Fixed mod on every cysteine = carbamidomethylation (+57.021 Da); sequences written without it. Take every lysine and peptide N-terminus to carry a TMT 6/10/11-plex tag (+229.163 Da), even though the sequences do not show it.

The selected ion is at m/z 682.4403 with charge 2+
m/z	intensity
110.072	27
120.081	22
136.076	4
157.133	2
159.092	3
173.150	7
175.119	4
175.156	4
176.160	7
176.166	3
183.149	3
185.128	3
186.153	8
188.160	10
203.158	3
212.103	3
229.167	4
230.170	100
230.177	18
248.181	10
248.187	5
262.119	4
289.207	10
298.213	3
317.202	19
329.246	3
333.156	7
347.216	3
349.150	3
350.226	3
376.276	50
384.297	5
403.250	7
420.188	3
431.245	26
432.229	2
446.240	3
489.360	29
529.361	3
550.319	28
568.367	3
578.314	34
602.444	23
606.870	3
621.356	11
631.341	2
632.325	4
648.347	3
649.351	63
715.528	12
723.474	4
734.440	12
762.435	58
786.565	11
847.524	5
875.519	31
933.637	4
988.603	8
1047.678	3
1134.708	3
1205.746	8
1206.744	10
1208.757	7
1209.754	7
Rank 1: SNFALLLK (prob. 99%)
PTMs: only the fixed ones | Calculated monoisotopic mass: 1362.8641 Da | Precursor mass error: +1.5 ppm | Intensity explained: 76% | Bonds covered: 7 of 7 | Protein's organism: Homo sapiens | Observed mass: 1362.866 Da
Annotation:
110.072	27	unassigned
120.081	22	imm F
136.076	4	unassigned
157.133	2	internal AL-CO
159.092	3	unassigned
173.150	7	unassigned
175.119	4	unassigned
175.156	4	unassigned
176.160	7	unassigned
176.166	3	unassigned
183.149	3	unassigned
185.128	3	internal AL
186.153	8	unassigned
188.160	10	unassigned
203.158	3	unassigned
212.103	3	unassigned
229.167	4	unassigned
230.170	100	tag ion
230.177	18	unassigned
248.181	10	unassigned
248.187	5	unassigned
262.119	4	internal NF
289.207	10	a1
298.213	3	internal ALL
317.202	19	b1
329.246	3	unassigned
333.156	7	internal NFA
347.216	3	unassigned
349.150	3	unassigned
350.226	3	unassigned
376.276	50	y1
384.297	5	unassigned
403.250	7	a2
420.188	3	unassigned
431.245	26	b2
432.229	2	unassigned
446.240	3	internal NFAL
489.360	29	y2
529.361	3	unassigned
550.319	28	a3
568.367	3	unassigned
578.314	34	b3
602.444	23	y3
606.870	3	unassigned
621.356	11	a4
631.341	2	b4-H2O
632.325	4	b4-NH3
648.347	3	unassigned
649.351	63	b4
715.528	12	y4
723.474	4	unassigned
734.440	12	a5
762.435	58	b5
786.565	11	y5
847.524	5	a6
875.519	31	b6
933.637	4	y6
988.603	8	b7
1047.678	3	y7
1134.708	3	unassigned
1205.746	8	unassigned
1206.744	10	unassigned
1208.757	7	unassigned
1209.754	7	unassigned

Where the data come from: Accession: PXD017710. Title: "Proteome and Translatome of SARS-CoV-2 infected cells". The sample material stems from Homo sapiens. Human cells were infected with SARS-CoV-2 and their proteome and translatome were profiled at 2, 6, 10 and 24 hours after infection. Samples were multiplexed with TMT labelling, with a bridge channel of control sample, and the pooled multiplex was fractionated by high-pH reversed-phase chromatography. The sample: run type: fraction series; material: cells; fraction: 8. Digested with trypsin. Setup: Q Exactive HF, HCD.